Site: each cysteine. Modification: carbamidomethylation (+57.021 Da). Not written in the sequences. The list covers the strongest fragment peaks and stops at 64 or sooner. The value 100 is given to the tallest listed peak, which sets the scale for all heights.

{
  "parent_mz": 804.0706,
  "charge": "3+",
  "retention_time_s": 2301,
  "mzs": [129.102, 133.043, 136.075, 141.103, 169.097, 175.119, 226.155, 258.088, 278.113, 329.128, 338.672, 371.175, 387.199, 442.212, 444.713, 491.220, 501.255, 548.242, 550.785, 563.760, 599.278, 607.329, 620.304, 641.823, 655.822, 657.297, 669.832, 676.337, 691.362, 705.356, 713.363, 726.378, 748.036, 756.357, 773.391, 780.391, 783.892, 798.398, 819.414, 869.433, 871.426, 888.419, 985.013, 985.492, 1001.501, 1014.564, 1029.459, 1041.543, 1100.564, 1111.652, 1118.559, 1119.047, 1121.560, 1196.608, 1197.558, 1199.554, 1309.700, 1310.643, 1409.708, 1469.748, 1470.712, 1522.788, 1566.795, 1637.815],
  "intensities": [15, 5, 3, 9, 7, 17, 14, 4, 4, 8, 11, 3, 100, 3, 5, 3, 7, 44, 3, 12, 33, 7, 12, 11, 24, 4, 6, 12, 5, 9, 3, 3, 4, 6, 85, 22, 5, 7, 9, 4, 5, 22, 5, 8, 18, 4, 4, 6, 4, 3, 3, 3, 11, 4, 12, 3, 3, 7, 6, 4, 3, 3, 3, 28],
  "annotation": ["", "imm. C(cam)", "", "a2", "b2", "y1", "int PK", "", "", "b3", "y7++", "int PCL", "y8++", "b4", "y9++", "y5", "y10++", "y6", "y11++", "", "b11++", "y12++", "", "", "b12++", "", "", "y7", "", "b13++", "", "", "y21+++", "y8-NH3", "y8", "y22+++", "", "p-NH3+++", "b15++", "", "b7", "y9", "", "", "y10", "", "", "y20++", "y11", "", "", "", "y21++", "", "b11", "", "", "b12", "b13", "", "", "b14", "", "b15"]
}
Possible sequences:
1. APCLCLRGGPDLVLDPKGGSGDR (prob. 0.99)
Modified residues: only the fixed ones; Calculated monoisotopic mass: 2409.1893 Da; Mass error: +0.3 ppm; Order taken from the database: C5-R7, G8-D11, G19-D22

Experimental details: Ion dissociation was performed by HCD. The peptides are synthetic standards.